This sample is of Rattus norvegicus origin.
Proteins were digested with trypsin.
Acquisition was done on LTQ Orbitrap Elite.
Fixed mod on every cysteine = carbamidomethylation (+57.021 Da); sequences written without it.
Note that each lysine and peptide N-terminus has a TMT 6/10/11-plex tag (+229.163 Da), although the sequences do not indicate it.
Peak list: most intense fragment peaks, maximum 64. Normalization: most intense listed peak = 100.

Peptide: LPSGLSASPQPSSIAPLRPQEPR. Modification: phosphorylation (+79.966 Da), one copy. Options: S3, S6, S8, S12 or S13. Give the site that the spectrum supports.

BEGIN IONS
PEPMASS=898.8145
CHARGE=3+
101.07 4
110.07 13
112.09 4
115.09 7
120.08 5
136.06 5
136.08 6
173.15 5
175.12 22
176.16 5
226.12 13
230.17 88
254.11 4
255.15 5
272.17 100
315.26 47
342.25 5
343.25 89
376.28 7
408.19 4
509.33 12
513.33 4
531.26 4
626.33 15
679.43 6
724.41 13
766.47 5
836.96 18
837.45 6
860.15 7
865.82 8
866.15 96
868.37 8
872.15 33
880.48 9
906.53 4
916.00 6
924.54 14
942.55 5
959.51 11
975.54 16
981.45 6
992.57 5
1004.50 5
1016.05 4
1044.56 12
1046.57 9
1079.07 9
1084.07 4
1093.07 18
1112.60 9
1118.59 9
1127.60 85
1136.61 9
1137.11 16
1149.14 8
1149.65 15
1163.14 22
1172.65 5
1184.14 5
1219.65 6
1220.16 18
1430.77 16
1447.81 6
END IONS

It is S3, and not S6, that fits y18++ at 959.51, y19++ at 1016.05 and y20++ at 1044.56. The observation of y16++ at 880.48, y18++ at 959.51 and y20++ at 1044.56 is consistent with S3 and inconsistent with S8. y13++ at 724.41, y15++ at 836.96 and y20++ at 1044.56 can be explained by S3 but not by S12. Site = S3; peptide = LPS(ph)GLSASPQPSSIAPLRPQEPR.

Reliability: 0.99
Annotation:
| m/z | ion |
|---|---|
| 101.07 | immonium Q |
| 112.09 | immonium R-NH3 |
| 175.12 | y1 |
| 226.12 | PQ internal |
| 230.17 | tag ion |
| 255.15 | y2-NH3 |
| 272.17 | y2 |
| 315.26 | a1 |
| 343.25 | b1 |
| 509.33 | b3-H3PO4 |
| 626.33 | y5 |
| 679.43 | b5-H3PO4 |
| 724.41 | y13++ |
| 766.47 | b6-H3PO4 |
| 836.96 | y15++ |
| 866.15 | p-H3PO4+++ |
| 880.48 | y16++ |
| 916.00 | y17++ |
| 924.54 | b8-H3PO4 |
| 959.51 | y18++ |
| 975.54 | y8-NH3 |
| 992.57 | y8 |
| 1004.50 | b8-H2O |
| 1016.05 | y19++ |
| 1044.56 | y20++ |
| 1046.57 | y9-NH3 |
| 1079.07 | y21-H3PO4++ |
| 1127.60 | y22-H3PO4++ |
| 1149.65 | b10-H3PO4 |
| 1163.14 | b21-H3PO4++ |
| 1430.77 | y13-NH3 |
| 1447.81 | y13 |